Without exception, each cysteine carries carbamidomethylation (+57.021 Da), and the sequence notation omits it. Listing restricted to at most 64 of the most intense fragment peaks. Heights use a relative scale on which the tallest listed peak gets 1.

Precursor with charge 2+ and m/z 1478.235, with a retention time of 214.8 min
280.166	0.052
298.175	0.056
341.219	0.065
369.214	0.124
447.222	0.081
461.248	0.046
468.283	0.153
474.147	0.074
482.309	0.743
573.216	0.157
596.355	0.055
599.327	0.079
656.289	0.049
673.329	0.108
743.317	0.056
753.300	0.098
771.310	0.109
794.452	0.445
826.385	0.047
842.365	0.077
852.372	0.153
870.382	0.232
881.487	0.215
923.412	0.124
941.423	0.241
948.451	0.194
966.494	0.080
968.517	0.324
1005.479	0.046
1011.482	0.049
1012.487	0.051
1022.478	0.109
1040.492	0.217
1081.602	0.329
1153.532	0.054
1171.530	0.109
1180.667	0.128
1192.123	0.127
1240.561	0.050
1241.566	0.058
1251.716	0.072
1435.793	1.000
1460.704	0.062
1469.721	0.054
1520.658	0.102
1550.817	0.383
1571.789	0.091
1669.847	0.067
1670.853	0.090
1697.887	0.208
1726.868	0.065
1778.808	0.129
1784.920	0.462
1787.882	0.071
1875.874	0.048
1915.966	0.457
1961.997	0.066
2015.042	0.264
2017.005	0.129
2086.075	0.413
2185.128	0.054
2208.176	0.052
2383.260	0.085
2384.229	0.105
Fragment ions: y4 = 482.309, y5 +N = 596.355, y7 +PT = 794.452, y8 +S = 881.487, y9 +S = 968.517, y10 +L = 1081.602, y11 +V = 1180.667, y12 +A = 1251.716, y14 +PS = 1435.793, y15 +D = 1550.817, y16 +F = 1697.887, y17 +S = 1784.920, y18 +M = 1915.966, y19 +V = 2015.042, y20 +A = 2086.075, y21 +V = 2185.128, y23^2 +PT = 1192.123, b6 = 573.216, b8 +PT = 771.310, b9 +V = 870.382, b10 +A = 941.423, b11 +V = 1040.492, b12 +M = 1171.530, b15 +SFD = 1520.658, b8-H2O = 753.300, b9-H2O = 852.372, b10-H2O = 923.412, b11-H2O = 1022.478, b13-H2O = 1240.561, a8 = 743.317, parent-NH3^2 = 1469.721, int(PTV-H2O) = 280.166, int(PTV) = 298.175, int(PTVA) = 369.214, int(PTVAV) = 468.283, int(PTVAVM) = 599.327, b13-H2O M+1 = 1241.566
Sequences that fit: {"VDGDGEPTVAVMSFDPSAVLSSPTNPPLR": "90%"}
Theoretical neutral mass: 2954.4332 Da; Backbone bonds with an ion: 17 of 28; Neutral mass: 2954.455 Da; Order taken from the database: V1-E6, P7-T8, P16-S17, P23-T24, P26-R29

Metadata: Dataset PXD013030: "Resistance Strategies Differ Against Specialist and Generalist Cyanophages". The proteins had been digested by trypsin. Instrument: Q Exactive; fragmentation: HCD.